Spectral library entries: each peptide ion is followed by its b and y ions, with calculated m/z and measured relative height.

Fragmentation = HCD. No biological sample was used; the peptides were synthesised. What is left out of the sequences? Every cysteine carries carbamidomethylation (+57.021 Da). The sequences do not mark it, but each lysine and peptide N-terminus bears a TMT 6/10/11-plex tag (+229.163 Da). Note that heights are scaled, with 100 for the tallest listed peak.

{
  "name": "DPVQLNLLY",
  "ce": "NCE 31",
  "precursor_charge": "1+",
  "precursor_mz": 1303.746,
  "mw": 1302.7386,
  "x": [345.197,442.250,541.318,669.377,782.461,896.504,959.556,1009.588,1122.672],
  "rel": [52,8,34,79,49,100,5,80,49],
  "label": ["b1","b2","b3","b4","b5","b6","y8","b7","b8"]
}

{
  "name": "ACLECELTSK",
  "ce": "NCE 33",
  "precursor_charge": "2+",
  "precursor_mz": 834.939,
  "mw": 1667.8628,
  "x": [301.207,376.276,461.238,463.308,564.355,574.322,677.440,703.365,806.482,863.395,966.513,992.438,1095.555,1105.522,1206.570,1208.639,1293.602,1368.670],
  "rel": [100,76,90,84,84,48,56,74,25,26,45,55,28,31,23,16,9,19],
  "label": ["b1","y1","b2","y2","y3","b3","y4","b4","y5","b5","y6","b6","y7","b7","b8","y8","b9","y9"]
}

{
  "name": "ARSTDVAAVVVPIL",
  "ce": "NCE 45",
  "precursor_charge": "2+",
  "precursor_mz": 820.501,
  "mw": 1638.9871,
  "x": [132.102,245.186,301.207,342.239,457.308,465.764,501.283,544.340,550.817,600.351,645.388,760.415,859.484,930.521,1001.558,1100.626,1199.695],
  "rel": [1,11,4,9,3,84,100,2,19,4,2,39,7,18,44,15,5],
  "label": ["y1","y2","b1","y3","b2","b7^2+","b8^2+","b3","b9^2+","b10^2+","b4","b5","b6","b7","b8","b9","b10"]
}

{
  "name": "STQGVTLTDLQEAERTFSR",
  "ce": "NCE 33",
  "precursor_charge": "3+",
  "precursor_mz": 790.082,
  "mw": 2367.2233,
  "x": [175.119,262.151,317.202,333.688,398.209,409.219,418.250,433.728,498.249,510.267,546.308,562.278,603.330,618.820,666.368,676.334,702.398,726.857,783.400,795.411,803.446,833.923,866.448,883.458,911.968,916.530,929.989,975.998,995.490,1017.578,1026.521,1054.047,1097.563,1123.549,1132.605,1236.633,1245.689,1351.660,1452.708,1502.790,1666.839,1702.870],
  "rel": [46,6,18,21,2,8,14,18,3,18,20,5,49,100,5,6,47,4,6,2,41,8,6,5,12,16,2,7,3,7,13,2,20,3,44,8,5,2,2,2,2,3],
  "label": ["y1","y2","b1","y5^2+","y6^2+","y3","b2","y7^2+","y8^2+","y4","b3","y9^2+","b4","y10^2+","y5","y11^2+","b5","y12^2+","y13^2+","y6","b6","y14^2+","y7","y15^2+","y16^2+","b7","b15^2+","y17^2+","y8","b8","y18^2+","b17^2+","b18^2+","y9","b9","y10","b10","y11","y12","b12","y14","b14"]
}

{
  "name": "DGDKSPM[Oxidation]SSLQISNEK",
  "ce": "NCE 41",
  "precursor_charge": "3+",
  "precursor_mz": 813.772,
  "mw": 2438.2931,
  "x": [345.197,376.276,402.219,437.755,481.271,505.318,517.246,529.798,603.315,619.361,646.831,690.347,691.363,706.393,746.890,810.919,819.477,874.503,947.536,961.535,1060.620,1147.652,1234.684],
  "rel": [30,62,5,13,29,28,80,6,7,33,3,8,3,100,4,4,39,9,18,12,8,10,6],
  "label": ["b1","y1","b2","b4^2+","b5^2+","y2","b3","b6^2+","b7^2+","y3","b8^2+","b9^2+","y10^2+","y4","b10^2+","b11^2+","y5","b4","y6","b5","y7","y8","y9"]
}